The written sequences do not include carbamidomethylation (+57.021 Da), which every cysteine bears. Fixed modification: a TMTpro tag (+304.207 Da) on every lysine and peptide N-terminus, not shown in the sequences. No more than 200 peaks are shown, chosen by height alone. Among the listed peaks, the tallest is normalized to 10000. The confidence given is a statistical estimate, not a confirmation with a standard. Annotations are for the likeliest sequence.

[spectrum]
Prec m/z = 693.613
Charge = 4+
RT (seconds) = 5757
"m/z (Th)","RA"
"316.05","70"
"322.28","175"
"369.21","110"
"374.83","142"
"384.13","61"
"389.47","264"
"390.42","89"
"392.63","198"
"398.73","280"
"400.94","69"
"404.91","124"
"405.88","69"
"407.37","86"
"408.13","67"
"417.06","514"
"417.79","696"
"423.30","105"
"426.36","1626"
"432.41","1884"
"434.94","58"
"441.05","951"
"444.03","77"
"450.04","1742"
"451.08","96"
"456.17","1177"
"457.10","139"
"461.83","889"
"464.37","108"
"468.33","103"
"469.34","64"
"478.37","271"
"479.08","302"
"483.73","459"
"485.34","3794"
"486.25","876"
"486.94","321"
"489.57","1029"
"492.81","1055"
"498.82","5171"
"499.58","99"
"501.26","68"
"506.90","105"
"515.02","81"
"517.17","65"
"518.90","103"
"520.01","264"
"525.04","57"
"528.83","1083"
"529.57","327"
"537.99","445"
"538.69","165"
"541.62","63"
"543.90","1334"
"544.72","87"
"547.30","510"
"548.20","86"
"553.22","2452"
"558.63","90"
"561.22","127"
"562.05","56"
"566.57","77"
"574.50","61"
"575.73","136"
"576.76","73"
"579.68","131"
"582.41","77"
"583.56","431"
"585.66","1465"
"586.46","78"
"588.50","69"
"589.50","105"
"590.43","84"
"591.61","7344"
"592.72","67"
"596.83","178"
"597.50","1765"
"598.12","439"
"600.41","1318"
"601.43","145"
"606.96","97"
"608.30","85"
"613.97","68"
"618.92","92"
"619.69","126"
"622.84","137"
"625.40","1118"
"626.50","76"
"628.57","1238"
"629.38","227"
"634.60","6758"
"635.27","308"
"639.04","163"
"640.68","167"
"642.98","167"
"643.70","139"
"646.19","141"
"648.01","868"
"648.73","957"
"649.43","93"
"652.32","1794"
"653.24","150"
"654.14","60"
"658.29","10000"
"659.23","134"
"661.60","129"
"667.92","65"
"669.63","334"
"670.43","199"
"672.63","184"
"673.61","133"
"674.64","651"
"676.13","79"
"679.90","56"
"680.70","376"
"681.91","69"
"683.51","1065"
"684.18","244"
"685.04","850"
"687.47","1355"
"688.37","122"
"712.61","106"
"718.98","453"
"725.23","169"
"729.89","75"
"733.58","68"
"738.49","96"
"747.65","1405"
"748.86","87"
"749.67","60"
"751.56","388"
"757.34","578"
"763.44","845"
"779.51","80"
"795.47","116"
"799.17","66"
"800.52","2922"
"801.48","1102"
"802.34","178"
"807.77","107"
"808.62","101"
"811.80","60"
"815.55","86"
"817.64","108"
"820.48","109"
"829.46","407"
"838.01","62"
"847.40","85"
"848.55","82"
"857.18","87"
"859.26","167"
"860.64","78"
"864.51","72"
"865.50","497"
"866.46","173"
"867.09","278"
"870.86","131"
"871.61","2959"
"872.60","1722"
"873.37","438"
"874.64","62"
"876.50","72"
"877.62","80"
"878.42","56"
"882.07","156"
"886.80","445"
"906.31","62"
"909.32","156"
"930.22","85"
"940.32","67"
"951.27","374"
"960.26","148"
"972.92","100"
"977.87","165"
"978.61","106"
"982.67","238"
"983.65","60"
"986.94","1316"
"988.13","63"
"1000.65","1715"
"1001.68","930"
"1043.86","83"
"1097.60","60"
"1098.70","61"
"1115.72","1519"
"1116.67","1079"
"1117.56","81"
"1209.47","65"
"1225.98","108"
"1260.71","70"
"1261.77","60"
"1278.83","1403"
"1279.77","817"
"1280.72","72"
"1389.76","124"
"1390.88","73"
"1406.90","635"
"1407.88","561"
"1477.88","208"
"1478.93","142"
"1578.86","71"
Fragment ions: b3++ 478.37, y3+ 485.34, y3+ 13C 486.25, b9+++ 553.22, b10+++ 591.61, b5++ 597.50, y4+ 600.41, y4+ 13C 601.43, b11+++ 634.60, b6++ 648.01, b12+++ 658.29, b7++ 683.51, y5+ 687.47, y5+ 13C 688.37, b8++ 747.65, b15+++ 763.44, y6+ 800.52, y6+ 13C 801.48, y7+ 871.61, y7+ 13C 872.60, b10++ 886.80, b11++ 951.27, b12++ 986.94, y8+ 1000.65, y8+ 13C 1001.68, y9+ 1115.72, y9+ 13C 1116.67, y10+ 1278.83, y10+ 13C 1279.77, y11+ 1406.90, y11+ 13C 1407.88, y12+ 1477.88, y12+ 13C 1478.93
Putative peptide: KAFTHTAQYDEAISDYFR, probability 0.99
Mods: only the fixed ones
Formula: C114[13C]14H189N27[15N]4O37
Matched intensity: 56%
Bond coverage: 12 of 17
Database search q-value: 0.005
Protein match: Bifunctional purine biosynthesis protein ATIC (ATIC, P31939)
Measured neutral mass: 2770.423 Da
Order taken from the database: K1-F3, T4-H5, Y16-R18

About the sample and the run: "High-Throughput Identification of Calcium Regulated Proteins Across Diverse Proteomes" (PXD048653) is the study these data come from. Species sampled: Homo sapiens. The digest was prepared with trypsin. Spectra were recorded on Orbitrap Eclipse using CID fragmentation. The fragment scans are low resolution (about ±0.5 m/z).